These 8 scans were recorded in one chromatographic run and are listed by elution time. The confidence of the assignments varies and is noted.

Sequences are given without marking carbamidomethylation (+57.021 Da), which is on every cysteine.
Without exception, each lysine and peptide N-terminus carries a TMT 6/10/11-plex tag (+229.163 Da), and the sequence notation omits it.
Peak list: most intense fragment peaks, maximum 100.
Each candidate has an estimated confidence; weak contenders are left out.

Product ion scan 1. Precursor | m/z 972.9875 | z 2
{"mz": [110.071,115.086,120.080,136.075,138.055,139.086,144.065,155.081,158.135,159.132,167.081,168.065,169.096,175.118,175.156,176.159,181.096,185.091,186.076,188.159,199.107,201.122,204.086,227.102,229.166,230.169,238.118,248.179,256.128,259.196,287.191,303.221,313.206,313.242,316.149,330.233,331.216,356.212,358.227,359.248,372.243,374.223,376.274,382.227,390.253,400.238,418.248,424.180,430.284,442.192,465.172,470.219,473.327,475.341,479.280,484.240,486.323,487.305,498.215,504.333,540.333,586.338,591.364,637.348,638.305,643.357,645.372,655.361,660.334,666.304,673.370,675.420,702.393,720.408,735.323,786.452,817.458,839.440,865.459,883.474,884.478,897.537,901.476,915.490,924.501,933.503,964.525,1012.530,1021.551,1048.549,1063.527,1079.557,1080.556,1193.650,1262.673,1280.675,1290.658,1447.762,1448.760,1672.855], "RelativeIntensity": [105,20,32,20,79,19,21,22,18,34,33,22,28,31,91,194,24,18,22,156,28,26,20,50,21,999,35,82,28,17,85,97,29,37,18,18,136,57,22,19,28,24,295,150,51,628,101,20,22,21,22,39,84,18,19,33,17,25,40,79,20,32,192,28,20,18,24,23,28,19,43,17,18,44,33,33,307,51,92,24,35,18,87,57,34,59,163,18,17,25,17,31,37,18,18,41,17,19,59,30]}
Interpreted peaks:
376.274  y1 +K
504.333  y2 +Q
591.364  y3 +S
720.408  y4 +E
817.458  y5 +P
964.525  y6 +F
1079.557  y7 +D
1447.762  y11
331.216  b1 +T
498.215  b2 +S(+79.97)
666.304  b4 +PA
359.248  y1-NH3
486.323  y2-H2O
487.305  y2-NH3
702.393  y4-H2O
400.238  b2-H3PO4
655.361  b5-H3PO4
735.323  b5-H2O
883.474  b7-H3PO4
303.221  a1
470.219  a2
638.305  a4
238.118  int. PAS-H2O
256.128  int. PAS
316.149  int. SLD
442.192  int. PESQ
484.240  int. PASLD
120.080  imm(F)
230.169  intact tag
1080.556  y7 isotope
Sequence: TS(+79.97)PASLDFPESQK [high, 95%]; else TSPAS(+79.97)LDFPESQK [very low, 5%]
The peaks do not settle the modification site.
Share of listed intensity explained: 54%; Protein's organism: Homo sapiens

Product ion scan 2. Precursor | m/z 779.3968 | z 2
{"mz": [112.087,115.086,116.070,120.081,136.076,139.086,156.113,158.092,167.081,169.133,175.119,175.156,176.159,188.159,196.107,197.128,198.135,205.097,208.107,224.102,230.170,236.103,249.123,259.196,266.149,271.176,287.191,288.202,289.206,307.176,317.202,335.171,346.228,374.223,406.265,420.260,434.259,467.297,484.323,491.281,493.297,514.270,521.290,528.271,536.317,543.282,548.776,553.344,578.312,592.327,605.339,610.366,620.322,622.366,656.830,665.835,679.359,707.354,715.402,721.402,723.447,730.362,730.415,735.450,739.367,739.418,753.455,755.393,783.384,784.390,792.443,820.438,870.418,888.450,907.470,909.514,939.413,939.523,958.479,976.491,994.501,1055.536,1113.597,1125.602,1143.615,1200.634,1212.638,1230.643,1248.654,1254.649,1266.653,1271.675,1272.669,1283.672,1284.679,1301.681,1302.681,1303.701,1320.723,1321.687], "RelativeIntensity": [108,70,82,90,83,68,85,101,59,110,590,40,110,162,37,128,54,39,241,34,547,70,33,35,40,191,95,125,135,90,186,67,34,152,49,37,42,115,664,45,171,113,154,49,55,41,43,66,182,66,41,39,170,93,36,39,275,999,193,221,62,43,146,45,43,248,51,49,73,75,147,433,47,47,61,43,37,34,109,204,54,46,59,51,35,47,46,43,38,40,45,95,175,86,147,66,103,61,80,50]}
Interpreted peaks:
175.119  y1 +R
288.202  y2 +I
484.323  y4 +PV
317.202  b1 +S
374.223  b2 +G
521.290  b3 +F
578.312  b4 +G
707.354  b5 +E
820.438  b6 +I
907.470  b7 +S
158.092  y1-NH3
271.176  y2-NH3
467.297  y4-NH3
553.344  y5-H3PO4
753.455  y7-H3PO4
939.523  y9-H3PO4
1143.615  y11-H3PO4
976.491  b8-H3PO4
289.206  a1
346.228  a2
493.297  a3
679.359  a5
792.443  a6
169.133  int. PV-CO
197.128  int. PV
205.097  int. GF
112.087  imm(R-NH3)
120.081  imm(F)
230.170  intact tag
Sequence: SGFGEISS(+79.97)PVIR [very high, 99%]
Share of listed intensity explained: 53%; Protein's organism: Homo sapiens

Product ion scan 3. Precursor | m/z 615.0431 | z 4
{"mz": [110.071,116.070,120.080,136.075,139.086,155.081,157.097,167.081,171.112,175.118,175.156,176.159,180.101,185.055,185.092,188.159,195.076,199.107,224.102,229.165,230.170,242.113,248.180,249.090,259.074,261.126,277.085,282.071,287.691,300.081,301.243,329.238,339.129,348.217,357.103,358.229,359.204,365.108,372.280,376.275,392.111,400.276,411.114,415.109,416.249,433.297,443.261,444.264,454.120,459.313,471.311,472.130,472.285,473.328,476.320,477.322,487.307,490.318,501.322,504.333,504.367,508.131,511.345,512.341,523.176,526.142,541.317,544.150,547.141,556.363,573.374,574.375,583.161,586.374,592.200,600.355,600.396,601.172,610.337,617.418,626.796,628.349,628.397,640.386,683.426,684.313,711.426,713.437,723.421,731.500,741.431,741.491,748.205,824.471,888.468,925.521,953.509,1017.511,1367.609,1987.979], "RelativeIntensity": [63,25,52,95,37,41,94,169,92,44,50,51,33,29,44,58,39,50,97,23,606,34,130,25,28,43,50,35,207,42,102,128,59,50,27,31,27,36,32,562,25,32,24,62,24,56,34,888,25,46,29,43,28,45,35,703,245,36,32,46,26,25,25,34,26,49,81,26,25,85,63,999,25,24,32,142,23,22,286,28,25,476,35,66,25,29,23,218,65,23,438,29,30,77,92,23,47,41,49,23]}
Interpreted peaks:
376.275  y1 +K
477.322  y2 +T
574.375  y3 +P
287.691  y3++
329.238  b1 +V
444.264  b2 +D
541.317  b3 +P
628.349  b4 +S
741.431  b5 +L
888.468  b6 +M(+15.99)
1017.511  b7 +E
459.313  y2-H2O
556.363  y3-H2O
610.337  b4-H2O
723.421  b5-H2O
824.471  b6-CH4SO
953.509  b7-CH4SO
301.243  a1
600.355  a4
713.437  a5
155.081  int. GP
157.097  int. PS-CO
167.081  int. PS-H2O
171.112  int. PT-CO
185.092  int. PS
199.107  int. PT
249.090  int. M(+15.99)E-CO
259.074  int. M(+15.99)E-H2O
261.126  int. LM(+15.99)
277.085  int. M(+15.99)E
392.111  int. M(+15.99)ED
230.170  intact tag
Sequence: VDPSLM(+15.99)EDSDDGPS(+79.97)LPTK [low, 55%]; else VDPSLM(+15.99)EDS(+79.97)DDGPSLPTK [low, 45%]
The peaks do not settle the modification site.
Protein's organism: Homo sapiens

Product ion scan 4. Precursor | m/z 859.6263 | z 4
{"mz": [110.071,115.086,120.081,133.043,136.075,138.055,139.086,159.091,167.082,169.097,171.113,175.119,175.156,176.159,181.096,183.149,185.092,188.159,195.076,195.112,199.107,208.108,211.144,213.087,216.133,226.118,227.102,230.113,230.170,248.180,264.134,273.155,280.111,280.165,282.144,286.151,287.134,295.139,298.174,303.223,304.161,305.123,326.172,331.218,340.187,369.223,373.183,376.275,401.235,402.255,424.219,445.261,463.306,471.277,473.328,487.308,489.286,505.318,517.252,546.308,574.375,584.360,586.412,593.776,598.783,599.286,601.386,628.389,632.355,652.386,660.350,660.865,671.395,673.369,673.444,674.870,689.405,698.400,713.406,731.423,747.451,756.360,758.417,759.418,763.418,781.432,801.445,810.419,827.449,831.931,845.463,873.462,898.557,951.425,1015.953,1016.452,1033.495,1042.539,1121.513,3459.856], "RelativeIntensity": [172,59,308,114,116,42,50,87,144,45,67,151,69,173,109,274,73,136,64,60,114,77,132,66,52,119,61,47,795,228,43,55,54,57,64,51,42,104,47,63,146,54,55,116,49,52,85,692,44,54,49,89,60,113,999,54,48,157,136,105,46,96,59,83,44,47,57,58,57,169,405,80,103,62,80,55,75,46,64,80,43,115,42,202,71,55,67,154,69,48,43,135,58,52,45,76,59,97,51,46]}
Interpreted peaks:
304.161  y2 +RE
331.218  b1 +T
445.261  b2 +N
546.308  b3 +T
660.350  b4 +N
759.418  b5 +V
873.462  b6 +N
1033.495  b7 +C
286.151  y2-H2O
287.134  y2-NH3
373.183  y3-H3PO4
593.776  y10-H3PO4++
756.360  y13-H3PO4++
303.223  a1
632.355  a4
731.423  a5
845.463  a6
120.081  imm(F)
133.043  imm(C(cam))
230.170  intact tag
Sequence: TNTNVNCPIECFM(+15.99)PLDVQADREDS(+79.97)RE [high, 90%]
Share of listed intensity explained: 28%; Protein's organism: Homo sapiens

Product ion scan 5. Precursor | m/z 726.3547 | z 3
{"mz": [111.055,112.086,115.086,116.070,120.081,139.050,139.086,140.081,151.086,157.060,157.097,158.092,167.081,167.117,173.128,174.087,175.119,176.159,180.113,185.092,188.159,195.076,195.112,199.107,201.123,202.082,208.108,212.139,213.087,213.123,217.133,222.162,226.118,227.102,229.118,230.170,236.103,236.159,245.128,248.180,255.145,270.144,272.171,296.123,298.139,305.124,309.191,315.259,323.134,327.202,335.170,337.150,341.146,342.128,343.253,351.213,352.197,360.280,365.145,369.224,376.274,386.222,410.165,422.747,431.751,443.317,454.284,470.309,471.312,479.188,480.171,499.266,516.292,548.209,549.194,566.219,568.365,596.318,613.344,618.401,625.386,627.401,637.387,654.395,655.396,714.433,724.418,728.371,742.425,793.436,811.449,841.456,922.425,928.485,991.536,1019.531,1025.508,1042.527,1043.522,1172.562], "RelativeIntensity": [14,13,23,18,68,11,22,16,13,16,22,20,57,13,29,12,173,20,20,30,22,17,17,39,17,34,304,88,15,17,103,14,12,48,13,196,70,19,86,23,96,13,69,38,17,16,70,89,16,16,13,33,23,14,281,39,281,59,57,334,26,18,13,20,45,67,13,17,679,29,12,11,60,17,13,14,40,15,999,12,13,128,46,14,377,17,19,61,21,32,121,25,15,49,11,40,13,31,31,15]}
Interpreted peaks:
175.119  y1 +R
272.171  y2 +P
369.224  y3 +P
516.292  y4 +F
613.344  y5 +P
728.371  y6 +D
841.456  y7 +L
928.485  y8 +S
1042.527  y9 +N
343.253  b1 +L
471.312  b2 +Q
568.365  b3 +P
655.396  b4 +S
742.425  b5 +S
158.092  y1-NH3
255.145  y2-NH3
351.213  y3-H2O
352.197  y3-NH3
499.266  y4-NH3
596.318  y5-NH3
1025.508  y9-NH3
454.284  b2-NH3
637.387  b4-H2O
724.418  b5-H2O
811.449  b6-H3PO4
315.259  a1
443.317  a2
627.401  a4
714.433  a5
157.097  int. PS-CO
167.081  int. PS-H2O
167.117  int. PP-CO
173.128  int. SL-CO
174.087  int. NS-CO
185.092  int. PS
195.112  int. PP
199.107  int. PE-CO
201.123  int. SL
202.082  int. NS
213.087  int. DP
217.133  int. PF-CO
226.118  int. QP
227.102  int. PE
229.118  int. LD
245.128  int. PF
323.134  int. PEN-H2O
341.146  int. PEN
112.086  imm(R-NH3)
120.081  imm(F)
230.170  intact tag
1043.522  y9 isotope
Sequence: LQPSSS(+79.97)PENSLDPFPPR [very high, 98%]
Share of listed intensity explained: 78%; Protein's organism: Homo sapiens

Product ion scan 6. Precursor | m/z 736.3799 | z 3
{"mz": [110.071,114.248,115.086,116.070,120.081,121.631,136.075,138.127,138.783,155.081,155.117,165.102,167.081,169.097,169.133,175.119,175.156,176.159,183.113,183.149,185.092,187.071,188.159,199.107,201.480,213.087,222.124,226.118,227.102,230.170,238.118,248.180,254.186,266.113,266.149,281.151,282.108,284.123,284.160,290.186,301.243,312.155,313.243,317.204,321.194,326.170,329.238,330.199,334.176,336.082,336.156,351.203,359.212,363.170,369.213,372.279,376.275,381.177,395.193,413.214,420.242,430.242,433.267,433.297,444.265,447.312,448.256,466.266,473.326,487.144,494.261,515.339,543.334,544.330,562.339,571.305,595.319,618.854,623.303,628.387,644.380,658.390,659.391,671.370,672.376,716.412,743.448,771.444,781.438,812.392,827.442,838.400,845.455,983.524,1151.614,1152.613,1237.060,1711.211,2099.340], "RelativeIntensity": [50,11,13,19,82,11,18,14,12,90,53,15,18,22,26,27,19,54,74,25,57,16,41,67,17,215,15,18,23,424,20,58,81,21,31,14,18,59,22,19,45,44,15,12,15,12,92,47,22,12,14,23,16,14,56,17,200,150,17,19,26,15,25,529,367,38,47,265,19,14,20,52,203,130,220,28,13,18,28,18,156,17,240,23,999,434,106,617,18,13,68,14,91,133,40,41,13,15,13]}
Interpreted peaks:
376.275  y1 +K
433.297  y2 +G
562.339  y3 +E
659.391  y4 +P
330.199  y4++
716.412  y5 +G
845.455  y6 +E
329.238  b1 +V
444.265  b2 +D
543.334  b3 +V
672.376  b4 +E
771.444  b5 +V
983.524  b7 +PD
544.330  y3-H2O
321.194  y4-H2O++
827.442  y6-H2O
1151.614  b9-H3PO4
301.243  a1
515.339  a3
644.380  a4
743.448  a5
155.081  int. GP
185.092  int. PD-CO
187.071  int. EG
199.107  int. PE-CO
213.087  int. PD
227.102  int. PE
266.113  int. EGP-H2O
284.123  int. EGP
312.155  int. VPD
326.170  int. EVP
230.170  intact tag
1152.613  b9-H3PO4 isotope
Sequence: VDVEVPDVS(+79.97)LEGPEGK [very high, 99%]
Share of listed intensity explained: 75%; Protein's organism: Homo sapiens

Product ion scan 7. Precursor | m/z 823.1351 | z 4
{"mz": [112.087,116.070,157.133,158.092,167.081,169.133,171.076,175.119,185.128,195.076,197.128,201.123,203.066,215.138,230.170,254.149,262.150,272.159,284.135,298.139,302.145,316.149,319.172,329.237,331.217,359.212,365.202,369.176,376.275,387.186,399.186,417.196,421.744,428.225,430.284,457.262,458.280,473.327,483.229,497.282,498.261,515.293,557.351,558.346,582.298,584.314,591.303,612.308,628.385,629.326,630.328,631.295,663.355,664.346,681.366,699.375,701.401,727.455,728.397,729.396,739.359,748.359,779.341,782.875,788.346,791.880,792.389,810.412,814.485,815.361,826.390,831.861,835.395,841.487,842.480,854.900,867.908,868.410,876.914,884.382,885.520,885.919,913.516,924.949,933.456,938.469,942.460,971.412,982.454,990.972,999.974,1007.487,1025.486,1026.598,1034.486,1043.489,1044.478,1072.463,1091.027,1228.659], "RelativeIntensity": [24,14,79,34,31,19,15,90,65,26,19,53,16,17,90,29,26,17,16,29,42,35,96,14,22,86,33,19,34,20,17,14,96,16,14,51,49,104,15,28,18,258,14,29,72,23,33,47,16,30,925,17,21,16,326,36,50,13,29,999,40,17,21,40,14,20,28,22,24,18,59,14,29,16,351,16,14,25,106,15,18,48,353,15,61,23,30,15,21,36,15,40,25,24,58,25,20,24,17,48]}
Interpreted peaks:
175.119  y1 +R
262.150  y2 +S
319.172  y3 +G
779.341  y7
884.382  y17++
359.212  b1 +E
458.280  b2 +V
630.328  b4 +GD
729.396  b5 +V
842.480  b6 +I
913.516  b7 +A
1026.598  b8 +L
158.092  y1-NH3
302.145  y3-NH3
497.282  y5-H2O
498.261  y5-NH3
584.314  y6-H3PO4
681.366  y7-H3PO4
810.412  y8-H3PO4
938.469  y9-H3PO4
591.303  y11-H3PO4++
748.359  y15-H3PO4++
788.346  y15-H2O++
791.880  y16-H3PO4++
831.861  y16-H2O++
835.395  y17-H3PO4++
885.919  y18-H3PO4++
942.460  y19-H3PO4++
999.974  y20-H3PO4++
331.217  a1
430.284  a2
701.401  a5
814.485  a6
885.520  a7
157.133  int. IA-CO
169.133  int. PV-CO
185.128  int. IA
197.128  int. PV
215.138  int. IT
254.149  int. PVG
417.196  int. DITS
112.087  imm(R-NH3)
230.170  intact tag
792.389  y16-H3PO4++ isotope
Sequence: EVGDVIALS(+79.97)DITSSGAADRSQEPS(+79.97)PVGSR [high, 95%]
Share of listed intensity explained: 68%; Protein's organism: Homo sapiens

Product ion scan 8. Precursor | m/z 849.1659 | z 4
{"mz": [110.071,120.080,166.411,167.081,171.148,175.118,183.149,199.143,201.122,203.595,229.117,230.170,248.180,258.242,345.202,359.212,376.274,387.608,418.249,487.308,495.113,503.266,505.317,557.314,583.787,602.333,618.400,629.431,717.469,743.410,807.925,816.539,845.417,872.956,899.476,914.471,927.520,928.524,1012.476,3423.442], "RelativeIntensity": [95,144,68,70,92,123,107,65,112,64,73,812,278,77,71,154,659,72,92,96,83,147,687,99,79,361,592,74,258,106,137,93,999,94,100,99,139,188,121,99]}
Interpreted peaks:
376.274  y1 +K
505.317  y2 +E
618.400  y3 +L
717.469  y4 +V
816.539  y5 +V
1012.476  y22+++
359.212  b1 +E
503.266  b3 +SG
602.333  b4 +V
845.417  b7 +AGD
743.410  b10++ +PWK
807.925  b11++ +E
487.308  y2-H2O
418.249  a2
171.148  int. VV-CO
199.143  int. VV
201.122  int. DL-CO
229.117  int. DL
899.476  int. PWKEE
230.170  intact tag
Sequence: ESGVAGDPWKEET(+79.97)DT(+79.97)DLEVVLEK [very high, 99%]
Share of listed intensity explained: 73%; Protein's organism: Homo sapiens

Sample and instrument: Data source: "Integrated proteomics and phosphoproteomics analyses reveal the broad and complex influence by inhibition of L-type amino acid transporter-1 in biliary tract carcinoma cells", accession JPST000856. The sample comes from Homo sapiens. Sample conditions: strain: KKU-100; material: biliary tract cancer cells; extract: IMAC phosphopeptide enrichment. Peptides were produced with trypsin as the protease. Acquired on Q Exactive.